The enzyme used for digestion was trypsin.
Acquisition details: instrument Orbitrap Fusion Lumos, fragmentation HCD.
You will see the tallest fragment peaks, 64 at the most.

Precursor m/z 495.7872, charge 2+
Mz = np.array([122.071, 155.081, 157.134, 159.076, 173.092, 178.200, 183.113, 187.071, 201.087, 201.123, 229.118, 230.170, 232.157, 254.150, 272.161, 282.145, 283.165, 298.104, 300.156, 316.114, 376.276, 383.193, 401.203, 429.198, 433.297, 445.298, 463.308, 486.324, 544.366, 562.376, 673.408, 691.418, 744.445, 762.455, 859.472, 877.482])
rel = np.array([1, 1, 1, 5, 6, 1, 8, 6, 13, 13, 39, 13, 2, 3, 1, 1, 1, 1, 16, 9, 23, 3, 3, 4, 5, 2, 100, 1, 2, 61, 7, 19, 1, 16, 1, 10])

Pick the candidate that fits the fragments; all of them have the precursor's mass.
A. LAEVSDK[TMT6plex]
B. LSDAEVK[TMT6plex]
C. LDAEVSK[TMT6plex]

C
Per candidate, the matched b and y ions number 2 for A, 3 for B and 9 for C.

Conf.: 99%
Fragment annotation: 159.076: internal DA-CO, 173.092: internal AE-CO, 187.071: internal DA, 201.087: internal AE, 201.123: a2+, 229.118: b2+, 230.170: cleaved tag, 272.161: a3+, 282.145: b3-H2O+, 298.104: internal DAE-H2O, 300.156: b3+, 316.114: internal DAE, 376.276: y1+, 401.203: a4+, 429.198: b4+, 445.298: y2-H2O+, 463.308: y2+, 544.366: y3-H2O+, 562.376: y3+, 673.408: y4-H2O+, 691.418: y4+, 744.445: y5-H2O+, 762.455: y5+, 859.472: y6-H2O+, 877.482: y6+